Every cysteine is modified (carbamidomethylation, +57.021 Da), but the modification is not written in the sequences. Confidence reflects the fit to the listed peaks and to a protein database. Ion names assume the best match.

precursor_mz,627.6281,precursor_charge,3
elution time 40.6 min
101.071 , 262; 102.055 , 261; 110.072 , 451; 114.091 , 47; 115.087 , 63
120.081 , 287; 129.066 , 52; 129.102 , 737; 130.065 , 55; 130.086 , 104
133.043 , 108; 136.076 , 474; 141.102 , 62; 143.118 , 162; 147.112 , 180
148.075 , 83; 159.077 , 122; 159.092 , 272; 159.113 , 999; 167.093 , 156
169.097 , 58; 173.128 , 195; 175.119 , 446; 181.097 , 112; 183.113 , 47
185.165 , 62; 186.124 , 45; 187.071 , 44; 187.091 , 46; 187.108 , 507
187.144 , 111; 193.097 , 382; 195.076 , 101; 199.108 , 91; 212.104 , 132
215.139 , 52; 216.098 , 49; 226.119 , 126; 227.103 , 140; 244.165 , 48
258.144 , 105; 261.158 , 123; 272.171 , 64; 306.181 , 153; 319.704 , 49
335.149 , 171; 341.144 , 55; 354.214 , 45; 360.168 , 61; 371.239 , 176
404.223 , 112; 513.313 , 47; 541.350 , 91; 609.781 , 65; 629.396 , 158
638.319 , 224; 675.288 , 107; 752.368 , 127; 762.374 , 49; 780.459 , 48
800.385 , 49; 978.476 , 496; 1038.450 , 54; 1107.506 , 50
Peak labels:
  175.119 y1
  404.223 y3
  752.368 y6
  978.476 y8
  1107.506 y9
  187.108 b2
  258.144 b3
  609.781 y10-17(2+)
  169.097 b2-18
  159.113 a2
  216.098 internal-ASG
  341.144 internal-PEN
  101.071 Imm-Q
  102.055 Imm-E
  110.072 Imm-H
  159.092 Imm-W
ID: SVASGGWQEPENPHTQR picked at isotope +1 (confidence 90%)
Modifications: none; Molecular formula: C79H118N26O28; Share of listed intensity explained: 41%; Cleavages seen: 7 of 16; Species: Homo sapiens; Measured neutral mass: 1879.862 Da (M+1 peak)

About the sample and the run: This sample is of Homo sapiens origin. The proteins were cleaved with trypsin. Fragmentation = HCD.